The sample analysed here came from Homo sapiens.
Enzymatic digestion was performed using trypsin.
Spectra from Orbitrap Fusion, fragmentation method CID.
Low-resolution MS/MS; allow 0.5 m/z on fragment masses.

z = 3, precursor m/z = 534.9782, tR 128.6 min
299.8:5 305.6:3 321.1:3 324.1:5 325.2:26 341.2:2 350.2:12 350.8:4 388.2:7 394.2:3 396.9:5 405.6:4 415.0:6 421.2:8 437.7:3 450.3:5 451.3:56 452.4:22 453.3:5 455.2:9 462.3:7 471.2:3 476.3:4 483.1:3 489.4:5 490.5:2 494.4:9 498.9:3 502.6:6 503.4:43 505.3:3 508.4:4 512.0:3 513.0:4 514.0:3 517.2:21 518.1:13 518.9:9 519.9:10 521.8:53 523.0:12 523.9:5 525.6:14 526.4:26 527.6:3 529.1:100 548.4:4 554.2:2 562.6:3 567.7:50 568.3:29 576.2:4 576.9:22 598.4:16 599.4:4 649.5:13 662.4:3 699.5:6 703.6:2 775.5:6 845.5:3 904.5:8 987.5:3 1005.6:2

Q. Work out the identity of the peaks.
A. 451.3 -> y1+ +K(tmtpro), 598.4 -> y2+ +F, 699.5 -> y3+ +T, 350.2 -> y3++, 415.0 -> y4++ +E, 662.4 -> b3+ +(tmtpro)-IED, 775.5 -> b4+ +I, 904.5 -> b5+ +E, 1005.6 -> b6+ +T, 503.4 -> b6++, 576.9 -> b7++ +F, 519.9 -> y6-H2O++, 494.4 -> b6-H2O++, 567.7 -> b7-H2O++, 452.4 -> y1+ isotope, 599.4 -> y2+ isotope

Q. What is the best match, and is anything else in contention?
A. (tmtpro)-IEDIETFK(tmtpro)
Estimated confidence: firm, 99%
Close rivals: none

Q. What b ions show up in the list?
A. b3, b4, b5, b6 and b7.

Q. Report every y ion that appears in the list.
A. y1, y2, y3 and y4.

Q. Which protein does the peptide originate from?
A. Glutamine and serine-rich protein 1 (QSER1, Q2KHR3), residues 1364 to 1371.

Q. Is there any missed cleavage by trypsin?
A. No.